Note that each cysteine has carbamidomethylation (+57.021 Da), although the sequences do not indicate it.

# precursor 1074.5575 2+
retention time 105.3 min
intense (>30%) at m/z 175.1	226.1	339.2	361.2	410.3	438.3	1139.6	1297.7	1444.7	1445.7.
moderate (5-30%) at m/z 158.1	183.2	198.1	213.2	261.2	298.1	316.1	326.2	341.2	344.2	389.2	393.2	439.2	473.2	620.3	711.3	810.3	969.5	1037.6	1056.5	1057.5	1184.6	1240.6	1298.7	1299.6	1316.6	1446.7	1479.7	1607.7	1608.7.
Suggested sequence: VTDPQYFGTGLGIAVRPDNK
Reliability: 0.90
Precursor error: -0.3 ppm | From protein: ABC transporter arginine-binding protein 1 (artJ, P30860)
Interpreted peaks: 183.2 b(2)-H2O+; 261.2 y(2)+; 298.1 b(3)-H2O+; 316.1 b(3)+; 473.2 y(4)+; 711.3 y(6)-NH3+; 969.5 y(9)+; 1139.6 y(11)+; 1240.6 y(12)+; 1297.7 y(13)+; 1298.7 y(13)+ 13C; 1444.7 y(14)+; 1445.7 y(14)+ 13C; 1607.7 y(15)+; 1608.7 y(15)+ 13C

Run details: The biological material was derived from Escherichia coli. Conditions of this sample: material: cells. Protease used: trypsin. Spectra from Orbitrap Fusion Lumos. Expect fragment mass errors of up to 0.5 m/z.